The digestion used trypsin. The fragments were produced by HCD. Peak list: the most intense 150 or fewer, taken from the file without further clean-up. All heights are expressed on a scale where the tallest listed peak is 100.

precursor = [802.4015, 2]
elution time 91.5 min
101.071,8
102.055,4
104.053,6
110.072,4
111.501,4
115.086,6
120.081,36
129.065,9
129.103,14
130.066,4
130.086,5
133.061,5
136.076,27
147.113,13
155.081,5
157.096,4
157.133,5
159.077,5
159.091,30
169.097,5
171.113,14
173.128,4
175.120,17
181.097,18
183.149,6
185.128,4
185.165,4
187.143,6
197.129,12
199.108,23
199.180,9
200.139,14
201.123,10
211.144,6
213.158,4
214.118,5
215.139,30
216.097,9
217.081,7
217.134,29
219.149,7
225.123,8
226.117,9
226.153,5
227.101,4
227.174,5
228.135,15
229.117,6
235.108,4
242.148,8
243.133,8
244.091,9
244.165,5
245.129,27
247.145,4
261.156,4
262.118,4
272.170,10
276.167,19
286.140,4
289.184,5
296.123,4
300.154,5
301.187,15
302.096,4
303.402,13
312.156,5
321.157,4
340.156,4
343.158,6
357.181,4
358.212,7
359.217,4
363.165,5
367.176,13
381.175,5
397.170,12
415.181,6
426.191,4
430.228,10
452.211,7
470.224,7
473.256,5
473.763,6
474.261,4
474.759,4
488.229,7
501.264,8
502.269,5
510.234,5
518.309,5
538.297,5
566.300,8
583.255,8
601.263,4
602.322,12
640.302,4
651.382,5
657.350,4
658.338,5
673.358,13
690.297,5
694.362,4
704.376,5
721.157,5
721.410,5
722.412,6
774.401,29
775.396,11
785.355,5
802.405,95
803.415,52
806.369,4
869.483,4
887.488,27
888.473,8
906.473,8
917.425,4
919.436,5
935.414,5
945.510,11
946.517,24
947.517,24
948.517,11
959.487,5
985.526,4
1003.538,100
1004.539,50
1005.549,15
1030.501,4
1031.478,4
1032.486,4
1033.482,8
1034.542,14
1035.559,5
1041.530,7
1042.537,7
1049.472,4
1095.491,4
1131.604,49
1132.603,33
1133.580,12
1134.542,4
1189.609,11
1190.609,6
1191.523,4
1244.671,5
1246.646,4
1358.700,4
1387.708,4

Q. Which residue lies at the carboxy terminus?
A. Arginine, written R.

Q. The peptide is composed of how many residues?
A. Number of residues: 13.

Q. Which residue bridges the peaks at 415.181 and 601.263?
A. Observed difference: 186.082. Matching residue: tryptophan (W). Residue mass: 186.079.

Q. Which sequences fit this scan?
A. TDPTWPTTWFVPR
Confidence in the match: 99%

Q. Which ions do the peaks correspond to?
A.
175.120 y1
272.170 y2
518.309 y4
704.376 y5
906.473 y7
1003.538 y8
1189.609 y9
1387.708 y11
694.362 y11^2+
217.081 b2
415.181 b4
601.263 b5
888.473 y7-H2O
985.526 y8-H2O
296.123 b3-H2O
397.170 b4-H2O
583.255 b5-H2O
286.140 a3
300.154 int(PTT)
120.081 imm. F
159.091 imm. W
1004.539 y8 isotope
1005.549 y8 2nd isotope
1190.609 y9 isotope
Further peaks fit a co-eluting peptide: DQSPASHEIATNLGDFAISLYR, charge 3, m/z 802.40; its peaks: b2 244.091, y4 538.297, y5 651.382, y6 722.412, y7 869.483, y9 1041.530